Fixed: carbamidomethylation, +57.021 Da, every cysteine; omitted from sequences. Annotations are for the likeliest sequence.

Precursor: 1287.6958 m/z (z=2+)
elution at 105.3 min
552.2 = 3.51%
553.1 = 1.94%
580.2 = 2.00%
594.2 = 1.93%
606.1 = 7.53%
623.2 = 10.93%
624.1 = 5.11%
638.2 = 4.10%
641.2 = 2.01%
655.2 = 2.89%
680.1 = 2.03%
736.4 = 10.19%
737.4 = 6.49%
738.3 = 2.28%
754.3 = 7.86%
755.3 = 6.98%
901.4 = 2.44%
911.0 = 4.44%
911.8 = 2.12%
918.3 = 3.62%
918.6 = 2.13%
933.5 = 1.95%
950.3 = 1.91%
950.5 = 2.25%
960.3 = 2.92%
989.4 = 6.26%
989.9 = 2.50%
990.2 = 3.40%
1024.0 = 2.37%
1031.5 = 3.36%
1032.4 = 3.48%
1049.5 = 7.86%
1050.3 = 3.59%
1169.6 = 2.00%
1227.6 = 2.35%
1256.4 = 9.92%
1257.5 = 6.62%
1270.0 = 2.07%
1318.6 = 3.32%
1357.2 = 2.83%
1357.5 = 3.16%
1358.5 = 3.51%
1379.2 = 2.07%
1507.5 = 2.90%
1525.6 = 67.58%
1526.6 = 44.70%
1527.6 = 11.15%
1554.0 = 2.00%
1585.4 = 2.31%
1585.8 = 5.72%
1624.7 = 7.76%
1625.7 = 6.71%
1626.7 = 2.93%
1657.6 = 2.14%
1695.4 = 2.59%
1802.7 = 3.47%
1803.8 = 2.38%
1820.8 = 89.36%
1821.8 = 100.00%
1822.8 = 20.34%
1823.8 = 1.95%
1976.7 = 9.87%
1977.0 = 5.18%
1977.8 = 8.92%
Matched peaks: 989.4 [y9], 1256.4 [y12], 1357.5 [y13], 1525.6 [y15], 1624.7 [y16], 1820.8 [y18], 911.0 [y18²⁺], 960.3 [y19²⁺], 1976.7 [y20], 655.2 [b7], 754.3 [b8], 950.5 [b10], 1049.5 [b11], 1318.6 [b14], 1585.8 [b17], 1802.7 [y18-H2O], 580.2 [b6-H2O], 638.2 [b7-NH3], 736.4 [b8-H2O], 933.5 [b10-NH3], 1031.5 [b11-H2O], 1032.4 [b11-NH3], 1050.3 [b11 isotope], 1257.5 [y12 isotope], 1526.6 [y15 isotope], 1625.7 [y16 isotope], 1821.8 [y18 isotope]
Hits:
1. NLAISVGVPVVPATGPLPEDMAEVAK (0.90)
Chemical formula: C115H192N28O36S; Calculated monoisotopic mass: 2573.3775 Da; Share of listed intensity explained: 74%; Backbone bonds with an ion: 8 of 25; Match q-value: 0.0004; Residues whose order the peaks leave open: N1-V6, P9-V10, P12-A13, G15-L17, P18-K26

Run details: Sample: Rhizobium cf. leguminosarum. Sample details: material: whole cell lysate; treatment: sulfoquinovose. Protease: trypsin. Which instrument and fragmentation? LTQ Orbitrap Elite and CID. Fragment tolerance: 0.5 m/z.